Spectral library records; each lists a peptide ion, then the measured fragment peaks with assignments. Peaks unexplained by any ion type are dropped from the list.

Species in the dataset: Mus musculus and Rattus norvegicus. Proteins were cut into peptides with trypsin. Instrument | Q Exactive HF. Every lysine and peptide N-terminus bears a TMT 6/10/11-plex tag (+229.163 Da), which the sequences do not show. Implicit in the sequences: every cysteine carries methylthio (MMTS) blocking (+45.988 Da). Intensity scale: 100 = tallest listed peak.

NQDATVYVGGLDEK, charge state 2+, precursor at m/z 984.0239
(136.075,12) = immonium Y
(230.169,100) = cleaved tag
(344.210,25) = b1
(376.273,30) = y1
(444.274,8) = a2
(505.317,41) = y2
(587.293,53) = b3
(658.334,10) = b4
(759.380,25) = b5
(847.471,13) = y6
(858.443,41) = b6
(946.536,11) = y7
(975.021,14) = precursor-H2O++
(1021.503,9) = b7
(1109.597,30) = y8
(1380.751,27) = y11
(1462.731,13) = b12
Confidence: 99%